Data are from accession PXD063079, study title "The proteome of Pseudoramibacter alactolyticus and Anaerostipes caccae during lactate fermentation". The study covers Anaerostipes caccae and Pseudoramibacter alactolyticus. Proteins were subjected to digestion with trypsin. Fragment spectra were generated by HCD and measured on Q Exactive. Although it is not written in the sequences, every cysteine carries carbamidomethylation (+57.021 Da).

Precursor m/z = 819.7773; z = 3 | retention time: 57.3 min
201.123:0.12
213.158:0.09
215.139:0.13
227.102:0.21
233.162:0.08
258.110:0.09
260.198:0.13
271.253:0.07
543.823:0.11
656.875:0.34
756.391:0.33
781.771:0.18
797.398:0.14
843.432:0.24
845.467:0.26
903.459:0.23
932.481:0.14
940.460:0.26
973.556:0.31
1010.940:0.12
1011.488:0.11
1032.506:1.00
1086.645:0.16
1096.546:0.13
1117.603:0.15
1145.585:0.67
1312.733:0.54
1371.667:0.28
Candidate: DIRLEEFELPEIKEDEVLLK (strong, 90%)
Mods: none | Molecular formula: C111H181N25O37 | Monoisotopic mass: 2456.3050 Da | Explained intensity: 72% | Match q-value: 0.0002 | Protein: GroES-like protein (ANACAC_00863, B0MBD6) | Location: 13-32 | Order not fixed by the main ion series: D1-E6, P10-E11, E14-L18, L19-K20
Ions assigned: {"201.123": "a2", "213.158": "VL internal", "227.102": "PE internal", "260.198": "y2", "543.823": "y9^2+", "656.875": "y11^2+", "756.391": "b6", "845.467": "y7", "903.459": "b7", "973.556": "y8", "1032.506": "b8", "1086.645": "y9", "1145.585": "b9", "1312.733": "y11", "1371.667": "b11"}